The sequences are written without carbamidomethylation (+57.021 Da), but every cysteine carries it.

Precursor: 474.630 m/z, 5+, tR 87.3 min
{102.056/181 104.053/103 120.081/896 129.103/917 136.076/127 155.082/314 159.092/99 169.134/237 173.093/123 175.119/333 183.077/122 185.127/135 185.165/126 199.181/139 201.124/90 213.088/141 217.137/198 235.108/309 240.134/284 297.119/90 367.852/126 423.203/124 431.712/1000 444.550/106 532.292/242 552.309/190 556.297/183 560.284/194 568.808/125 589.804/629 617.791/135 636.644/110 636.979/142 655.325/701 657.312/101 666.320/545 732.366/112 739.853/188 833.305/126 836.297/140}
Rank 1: QADFTAEKFPDEKPGDRFDR (very likely)
Elemental formula: C104H153N29O35 | Calculated mass: 2368.1084 Da | Intensity explained: 42% | Protein: Intracellular hyaluronan-binding protein 4 (HABP4, Q5JVS0) | Protein positions: 159-178 | Species: Homo sapiens | Order not shown by the fragments: Q1-F4, T5-K8, E12-K13, P14-D19
Interpreted peaks:
431.712,y(7)^2+
120.081,Imm-F
666.320,y(11)^2+
175.119,y(1)
560.284,y(9)^2+
739.853,y(12)^2+
102.056,Imm-E
636.979,y(16)^3+ isotope
617.791,y(10)^2+
423.203,y(7)-NH3^2+
183.077,b(2)-NH3
636.644,y(16)^3+
444.550,y(11)^3+
657.312,y(11)-H2O^2+
297.119,b(3)-H2O

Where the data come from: The sample was prepared from Homo sapiens. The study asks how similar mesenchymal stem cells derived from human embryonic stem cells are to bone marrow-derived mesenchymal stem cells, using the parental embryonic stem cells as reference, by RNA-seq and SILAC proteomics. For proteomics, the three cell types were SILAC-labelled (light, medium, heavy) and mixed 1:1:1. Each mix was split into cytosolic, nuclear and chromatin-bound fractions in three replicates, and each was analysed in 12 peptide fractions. Conditions of this sample: material: cultured cells; method: SILAC triplex (light, medium, heavy), Q Exactive HCD DDA; mixed cell types: embryonic stem cells, embryonic stem cell-derived MSC, bone marrow-derived MSC; extract: nuclear protein fraction; fraction: 2. Protein digestion was performed with trypsin. Precursor fragmentation: HCD.